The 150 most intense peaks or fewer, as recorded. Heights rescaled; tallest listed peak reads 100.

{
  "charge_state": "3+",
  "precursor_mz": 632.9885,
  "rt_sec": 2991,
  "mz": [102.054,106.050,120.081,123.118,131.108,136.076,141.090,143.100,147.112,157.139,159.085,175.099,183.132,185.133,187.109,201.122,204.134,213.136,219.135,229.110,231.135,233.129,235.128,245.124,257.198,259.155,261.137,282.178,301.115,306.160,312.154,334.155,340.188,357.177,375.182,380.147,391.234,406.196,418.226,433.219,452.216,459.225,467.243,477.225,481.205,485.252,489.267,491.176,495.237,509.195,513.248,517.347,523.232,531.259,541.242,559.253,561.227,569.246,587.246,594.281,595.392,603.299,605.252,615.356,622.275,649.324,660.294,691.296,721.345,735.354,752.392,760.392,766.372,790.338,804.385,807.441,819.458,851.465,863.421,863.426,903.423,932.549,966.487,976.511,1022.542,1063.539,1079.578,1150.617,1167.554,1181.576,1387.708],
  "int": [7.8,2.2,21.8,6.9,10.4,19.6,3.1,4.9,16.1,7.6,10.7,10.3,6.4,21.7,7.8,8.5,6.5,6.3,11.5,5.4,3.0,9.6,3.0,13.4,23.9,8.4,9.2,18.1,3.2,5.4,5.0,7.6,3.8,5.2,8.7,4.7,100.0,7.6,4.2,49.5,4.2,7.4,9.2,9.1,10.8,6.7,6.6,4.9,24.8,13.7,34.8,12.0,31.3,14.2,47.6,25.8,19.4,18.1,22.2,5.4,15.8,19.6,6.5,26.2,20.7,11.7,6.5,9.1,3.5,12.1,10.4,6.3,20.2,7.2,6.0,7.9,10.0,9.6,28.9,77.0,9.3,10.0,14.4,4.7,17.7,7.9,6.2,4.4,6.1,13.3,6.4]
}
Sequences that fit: {"ISEYEIVSLPYNADVGK": "high"}
Calculated monoisotopic mass: 1895.9517 Da; Explained intensity: 24%; Bond coverage: 12 of 16; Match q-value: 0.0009; Observed mass: 1895.944 Da
Annotated peaks:
m/z 102.054: immonium E
m/z 136.076: immonium Y
m/z 147.112: y1
m/z 187.109: y2-NH3
m/z 201.122: b2
m/z 204.134: y2
m/z 301.115: internal NAD
m/z 312.154: b3-H2O
m/z 375.182: y7-NH3^2+
m/z 380.147: internal SEY
m/z 406.196: internal YEI
m/z 418.226: y4
m/z 489.267: y5
m/z 561.227: internal PYNAD
m/z 603.299: y6
m/z 622.275: b5
m/z 660.294: internal PYNADV
m/z 735.354: b6
m/z 766.372: y7
m/z 863.426: y8
m/z 976.511: y9
m/z 1063.539: y10
m/z 1387.708: y13-NH3
Another precursor seems to contribute: LALDVEIATYR [z=2] - y6 752.392, y7 851.465, y8 966.487, y9 1079.578

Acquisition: The enzyme used for digestion was trypsin.